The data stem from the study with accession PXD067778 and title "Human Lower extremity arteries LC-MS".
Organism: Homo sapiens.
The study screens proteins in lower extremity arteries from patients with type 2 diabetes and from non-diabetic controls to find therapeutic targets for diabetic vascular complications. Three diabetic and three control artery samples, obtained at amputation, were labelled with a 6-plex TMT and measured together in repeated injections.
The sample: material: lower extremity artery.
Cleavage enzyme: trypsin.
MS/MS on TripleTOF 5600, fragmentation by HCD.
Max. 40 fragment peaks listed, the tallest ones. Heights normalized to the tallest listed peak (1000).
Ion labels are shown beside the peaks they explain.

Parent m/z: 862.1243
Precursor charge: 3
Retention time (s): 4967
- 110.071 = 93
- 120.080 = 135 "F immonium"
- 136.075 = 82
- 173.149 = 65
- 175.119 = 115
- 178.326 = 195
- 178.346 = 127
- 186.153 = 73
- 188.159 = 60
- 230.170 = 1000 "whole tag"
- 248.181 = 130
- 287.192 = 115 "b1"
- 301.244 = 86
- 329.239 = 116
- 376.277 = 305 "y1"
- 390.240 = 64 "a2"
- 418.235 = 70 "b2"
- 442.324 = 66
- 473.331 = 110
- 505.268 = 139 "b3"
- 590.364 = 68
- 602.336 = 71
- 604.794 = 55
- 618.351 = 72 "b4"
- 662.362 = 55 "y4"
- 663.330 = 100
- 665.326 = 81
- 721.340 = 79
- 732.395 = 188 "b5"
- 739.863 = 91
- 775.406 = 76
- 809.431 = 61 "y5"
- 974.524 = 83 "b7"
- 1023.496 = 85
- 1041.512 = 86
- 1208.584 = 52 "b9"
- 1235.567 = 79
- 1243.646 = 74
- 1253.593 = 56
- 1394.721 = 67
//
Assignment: [TMT6plex]-GMSLNLEPDNVGVVVFGNDK[TMT6plex] with a sodium ion in place of a proton (+21.982 Da) (unlocalised) - 90%
Protein: ATP synthase F(1) complex subunit alpha, mitochondrial (ATP5F1A, P25705) | Position in protein: 104-123 | Organism: Homo sapiens